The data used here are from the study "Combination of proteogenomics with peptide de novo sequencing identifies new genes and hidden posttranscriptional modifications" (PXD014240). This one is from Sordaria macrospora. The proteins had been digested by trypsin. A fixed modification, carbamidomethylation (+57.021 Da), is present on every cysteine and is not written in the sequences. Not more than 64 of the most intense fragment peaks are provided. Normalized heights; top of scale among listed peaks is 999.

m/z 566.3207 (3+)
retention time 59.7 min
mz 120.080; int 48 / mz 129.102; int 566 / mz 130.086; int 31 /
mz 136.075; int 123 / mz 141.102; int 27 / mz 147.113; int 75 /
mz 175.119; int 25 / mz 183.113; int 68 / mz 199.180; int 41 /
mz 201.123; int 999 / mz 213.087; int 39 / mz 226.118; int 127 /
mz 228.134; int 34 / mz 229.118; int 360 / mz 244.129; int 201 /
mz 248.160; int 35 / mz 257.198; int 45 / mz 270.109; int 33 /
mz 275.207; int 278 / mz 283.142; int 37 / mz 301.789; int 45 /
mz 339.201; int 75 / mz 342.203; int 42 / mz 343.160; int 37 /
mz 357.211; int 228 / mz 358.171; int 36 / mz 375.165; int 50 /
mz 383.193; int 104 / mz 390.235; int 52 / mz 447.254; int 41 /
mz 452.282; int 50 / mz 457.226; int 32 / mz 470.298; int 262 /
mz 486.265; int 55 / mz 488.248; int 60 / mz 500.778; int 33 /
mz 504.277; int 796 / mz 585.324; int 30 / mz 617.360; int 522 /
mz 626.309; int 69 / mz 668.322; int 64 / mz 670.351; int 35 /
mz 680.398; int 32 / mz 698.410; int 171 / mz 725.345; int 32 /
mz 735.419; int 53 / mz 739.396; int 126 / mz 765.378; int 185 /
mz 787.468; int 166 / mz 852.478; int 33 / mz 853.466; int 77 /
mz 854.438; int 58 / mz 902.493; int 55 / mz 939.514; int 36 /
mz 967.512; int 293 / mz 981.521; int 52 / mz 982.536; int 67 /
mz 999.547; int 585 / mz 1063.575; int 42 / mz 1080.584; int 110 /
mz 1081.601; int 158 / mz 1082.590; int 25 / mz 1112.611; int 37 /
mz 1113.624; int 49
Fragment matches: 147.11 -> y1+ +K, 275.21 -> y2+ +K, 390.24 -> y3+ +D, 447.25 -> y4+ +G, 504.28 -> y5+ +G, 617.36 -> y6+ +I, 787.47 -> y8+ +GL, 902.49 -> y9+ +D, 999.55 -> y10+ +P, 229.12 -> b2+ +DL, 342.20 -> b3+ +L, 457.23 -> b4+ +D, 585.32 -> b5+ +K, 698.41 -> b6+ +I, 967.51 -> b9+ +PDG, 1080.58 -> b10+ +L, 129.10 -> y1-H2O+, 130.09 -> y1-NH3+, 257.20 -> y2-H2O+, 486.27 -> y5-H2O+, 244.13 -> y5-NH3++, 357.21 -> y7-NH3++, 680.40 -> b6-H2O+, 1063.58 -> b10-NH3+, 201.12 -> a2+, 939.51 -> a9+, 213.09 -> internal-PD, 228.13 -> internal-IGG, 270.11 -> internal-PDG, 343.16 -> internal-IGGD, 358.17 -> internal-GGDK, 383.19 -> internal-IPDG, 470.30 -> internal-LLDK
Ranked matches:
1. DLLDKIPDGLIGGDKK, probability 99%
Monoisotopic mass: 1695.9407 Da | Precursor error: -0.3 ppm | Matched intensity: 76% | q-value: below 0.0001 | Protein match: Uncharacterized protein (SMACR_02856, A0A8S8ZPR3) | Residues: 317-332 | Organism: Sordaria macrospora | Residues the ladder does not order: D1-L2